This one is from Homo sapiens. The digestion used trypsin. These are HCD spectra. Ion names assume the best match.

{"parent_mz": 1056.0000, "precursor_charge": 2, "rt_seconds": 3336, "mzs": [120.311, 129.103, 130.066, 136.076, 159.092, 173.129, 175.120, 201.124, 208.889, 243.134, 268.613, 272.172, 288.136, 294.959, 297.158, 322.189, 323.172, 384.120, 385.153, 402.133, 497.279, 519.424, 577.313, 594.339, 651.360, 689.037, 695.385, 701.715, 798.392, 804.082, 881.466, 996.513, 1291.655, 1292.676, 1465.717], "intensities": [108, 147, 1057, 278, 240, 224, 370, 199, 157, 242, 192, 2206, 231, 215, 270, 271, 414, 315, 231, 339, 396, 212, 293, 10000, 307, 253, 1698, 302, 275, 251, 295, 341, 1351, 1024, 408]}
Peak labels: 159.09 (imm(W)); 173.13 (internal SL-CO); 175.12 (y1); 201.12 (internal SL); 243.13 (internal LE); 272.17 (y2); 288.14 (a2); 297.16 (internal PAQ); 323.17 (internal PPQ); 385.15 (b3-H2O); 497.28 (y4); 577.31 (y5-NH3); 594.34 (y5); 695.39 (y6); 881.47 (y7); 1291.66 (y11); 1465.72 (y13)
Top candidate: EWSLESSPAQNWTPPQPR via the M+1 peak (0.90)
Molecular formula: C94H136N26O30 | Calculated monoisotopic mass: 2108.9916 Da | Backbone bonds with an ion: 8 of 17 | Protein's organism: Homo sapiens | Residues the ladder does not order: E1-E5, P8-N11, P15-Q16